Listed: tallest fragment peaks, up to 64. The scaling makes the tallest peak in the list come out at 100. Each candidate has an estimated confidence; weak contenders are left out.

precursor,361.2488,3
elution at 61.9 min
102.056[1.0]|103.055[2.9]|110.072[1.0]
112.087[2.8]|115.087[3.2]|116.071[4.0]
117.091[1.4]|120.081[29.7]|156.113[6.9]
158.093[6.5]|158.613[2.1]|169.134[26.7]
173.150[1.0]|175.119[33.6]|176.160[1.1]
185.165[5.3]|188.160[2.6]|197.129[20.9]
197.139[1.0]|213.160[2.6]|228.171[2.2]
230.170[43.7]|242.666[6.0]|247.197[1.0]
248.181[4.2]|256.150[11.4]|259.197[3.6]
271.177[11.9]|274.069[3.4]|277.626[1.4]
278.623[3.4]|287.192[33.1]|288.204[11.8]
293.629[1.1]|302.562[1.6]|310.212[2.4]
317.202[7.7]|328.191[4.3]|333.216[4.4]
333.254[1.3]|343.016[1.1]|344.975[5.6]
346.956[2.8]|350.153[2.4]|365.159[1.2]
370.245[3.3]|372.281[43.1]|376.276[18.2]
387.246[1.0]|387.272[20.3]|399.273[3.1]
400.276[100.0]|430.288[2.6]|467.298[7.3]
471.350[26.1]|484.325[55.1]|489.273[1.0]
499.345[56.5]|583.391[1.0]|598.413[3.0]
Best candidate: (+229.16)-GLVVPVIR 0.99
Modified residues: a TMT 6/10/11-plex tag on the N-terminus
Calculated monoisotopic mass: 1080.7222 Da
Precursor error: +2.2 ppm
Explained intensity: 78%
Protein: Dihydrolipoyllysine-residue succinyltransferase component of 2-oxoglutarate dehydrogenase complex, mitochondrial (Dlst, Q9D2G2)
Protein's organism: Mus musculus
Precursor neutral mass: 1080.725 Da
Fragment assignments: b2 (400.276), b3 (499.345), y4 (484.325), whole tag (230.170), a2 (372.281), y1 (175.119), b1 (287.192), internal VP-CO (169.134), a3 (471.350), internal VP (197.129), y3 (387.272), y2-NH3 (271.177), y2 (288.204), y4-NH3 (467.298), y1-NH3 (158.093), y4++ (242.666), internal LV-CO (185.165), a1 (259.197), y3-NH3 (370.245), b4 (598.413), imm. R-NH3 (112.087), internal LV (213.160), internal PVI (310.212), y5 (583.391)

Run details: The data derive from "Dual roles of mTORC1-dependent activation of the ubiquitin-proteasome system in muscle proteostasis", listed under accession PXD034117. This one is from Mus musculus. The sample: material: skeletal muscle. The digest was prepared with trypsin. Acquisition instrument: Q Exactive HF.